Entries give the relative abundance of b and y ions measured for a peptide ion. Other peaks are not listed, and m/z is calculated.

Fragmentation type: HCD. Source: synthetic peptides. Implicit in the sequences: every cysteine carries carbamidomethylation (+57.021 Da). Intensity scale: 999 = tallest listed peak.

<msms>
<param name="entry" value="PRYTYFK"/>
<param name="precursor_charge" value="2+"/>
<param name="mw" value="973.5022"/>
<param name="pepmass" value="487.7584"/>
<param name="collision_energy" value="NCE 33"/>
<mz_values>681.336 147.113 828.404 294.181 518.272 254.161 341.171 259.640 457.245 721.356</mz_values>
<intensity_values>999 711 598 361 300 118 59 54 23 23</intensity_values>
<ion>"b5" "y1" "b6" "y2" "b4" "b2" "b5^2" "b4^2" "y3" "y5"</ion>
</msms>

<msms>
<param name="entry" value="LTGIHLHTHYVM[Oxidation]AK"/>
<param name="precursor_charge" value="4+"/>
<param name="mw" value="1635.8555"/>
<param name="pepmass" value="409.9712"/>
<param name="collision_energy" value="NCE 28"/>
<mz_values>508.598 474.915 627.317 418.213 626.816 558.287 147.113 464.254 501.745 382.692 215.139 764.376 683.358 865.424 218.150 365.185</mz_values>
<intensity_values>999 402 347 262 241 206 202 166 122 119 102 61 60 60 52 50</intensity_values>
<ion>"y13^3" "y12^3" "y5" "y10^3" "y10^2" "y9^2" "y1" "y4" "y8^2" "y6^2" "b2" "y6" "y11^2" "y7" "y2" "y3"</ion>
</msms>

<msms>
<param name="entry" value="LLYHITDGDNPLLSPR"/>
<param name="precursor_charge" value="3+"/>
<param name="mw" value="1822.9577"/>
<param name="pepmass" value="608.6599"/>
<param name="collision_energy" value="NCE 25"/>
<mz_values>472.288 341.716 682.425 359.204 1142.548 585.372 571.777 1028.505 620.304 272.172 640.382 856.456 514.756 227.175 398.737 527.298 741.429 676.846 799.402 913.478 175.119 796.468 1352.684 236.648 428.732 457.243 776.904 293.190 717.870 968.516 855.944 1297.675 1239.600 1184.591 649.341 733.388 1649.853</mz_values>
<intensity_values>999 976 519 484 474 344 238 221 160 90 90 65 65 63 60 48 45 40 36 32 25 24 13 12 9 7 7 6 6 5 5 4 4 4 4 3 3</intensity_values>
<ion>"y4" "y6^2" "y6" "y3" "b10" "y5" "b10^2" "b9" "b11^2" "y2" "b5" "b7" "b9^2" "b2" "y7^2" "b4" "b6" "b12^2" "y14^2" "b8" "y1" "y7" "b12" "y4^2" "b7^2" "b8^2" "b14^2" "y5^2" "y13^2" "y9" "y15^2" "y12" "b11" "y11" "y12^2" "b13^2" "b15"</ion>
</msms>

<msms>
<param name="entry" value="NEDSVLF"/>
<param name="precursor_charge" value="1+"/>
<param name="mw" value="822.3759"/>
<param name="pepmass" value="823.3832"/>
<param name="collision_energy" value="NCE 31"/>
<mz_values>244.093 446.152 545.220 359.120 658.304 279.170 580.298 465.271 166.086</mz_values>
<intensity_values>999 976 743 591 349 279 42 21 18</intensity_values>
<ion>"b2" "b4" "b5" "b3" "b6" "y2" "y5" "y4" "y1"</ion>
</msms>

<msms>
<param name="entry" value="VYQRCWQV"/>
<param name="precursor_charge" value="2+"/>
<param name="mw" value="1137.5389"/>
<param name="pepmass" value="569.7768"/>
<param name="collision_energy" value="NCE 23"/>
<mz_values>876.414 893.409 511.237 263.139 520.243 246.145 748.356 1039.478 1021.467 707.329 547.299 447.208 438.711 118.086</mz_values>
<intensity_values>999 875 736 481 311 288 258 256 210 207 171 156 78 73</intensity_values>
<ion>"y6" "b6" "b7^2" "b2" "y7^2" "y2" "y5" "y7" "b7" "b5" "b4" "b6^2" "y6^2" "y1"</ion>
</msms>

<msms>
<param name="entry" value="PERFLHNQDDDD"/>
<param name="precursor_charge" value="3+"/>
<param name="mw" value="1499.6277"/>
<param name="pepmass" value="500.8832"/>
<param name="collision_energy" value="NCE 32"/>
<mz_values>684.302 134.045 626.789 569.275 447.733 780.415 511.762 643.356 390.711 249.072 894.458 383.204 530.272 227.103</mz_values>
<intensity_values>999 986 873 566 528 410 401 327 265 212 117 101 95 31</intensity_values>
<ion>"b11^2" "y1" "b10^2" "b9^2" "b7^2" "b6" "b8^2" "b5" "b6^2" "y2" "b7" "b3" "b4" "b2"</ion>
</msms>

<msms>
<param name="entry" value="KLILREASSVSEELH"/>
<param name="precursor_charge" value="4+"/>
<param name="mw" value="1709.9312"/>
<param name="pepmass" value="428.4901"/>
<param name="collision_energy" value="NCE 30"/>
<mz_values>156.077 499.803 614.278 269.161 527.246 398.203 456.287 307.643 549.338 519.294 242.186 355.270 998.599 412.771</mz_values>
<intensity_values>999 353 334 167 142 134 84 69 65 45 33 32 24 14</intensity_values>
<ion>"y1" "b9^2" "y5" "y2" "y4" "y3" "b8^2" "y5^2" "b10^2" "b14^3" "b2" "b3" "b9" "b7^2"</ion>
</msms>